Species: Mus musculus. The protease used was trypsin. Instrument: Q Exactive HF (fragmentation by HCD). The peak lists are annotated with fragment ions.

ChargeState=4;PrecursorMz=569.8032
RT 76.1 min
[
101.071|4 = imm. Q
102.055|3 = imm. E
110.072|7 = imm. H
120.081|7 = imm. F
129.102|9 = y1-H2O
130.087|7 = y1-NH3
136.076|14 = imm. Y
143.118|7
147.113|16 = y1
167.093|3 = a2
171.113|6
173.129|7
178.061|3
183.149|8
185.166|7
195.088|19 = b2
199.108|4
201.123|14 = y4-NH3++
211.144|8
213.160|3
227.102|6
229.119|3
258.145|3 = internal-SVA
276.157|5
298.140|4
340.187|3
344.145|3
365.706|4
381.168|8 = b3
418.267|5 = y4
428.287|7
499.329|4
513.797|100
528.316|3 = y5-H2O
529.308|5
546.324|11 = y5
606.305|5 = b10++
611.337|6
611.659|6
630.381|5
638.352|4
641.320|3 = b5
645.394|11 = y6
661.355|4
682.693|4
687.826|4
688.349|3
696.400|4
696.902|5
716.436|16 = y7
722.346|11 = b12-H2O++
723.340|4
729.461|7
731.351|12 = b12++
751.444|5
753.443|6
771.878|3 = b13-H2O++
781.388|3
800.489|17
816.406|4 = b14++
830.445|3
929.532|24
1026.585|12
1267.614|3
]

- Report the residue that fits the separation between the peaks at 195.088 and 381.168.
  A residue mass of 186.079, that of tryptophan (W), matches the observed gap of 186.080.

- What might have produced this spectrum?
  GHWFLSPRTEYSVAVQTAVK
Match confidence: very high
Lower-ranked matches: -
Apparently also in the isolation window: LPEAVQLIEK, 2+, precursor 570.34. Ions: b2 211.14, y2 276.16, b3 340.19, y5 630.38, b6 638.35, y7 800.49, y8 929.53, y9 1026.59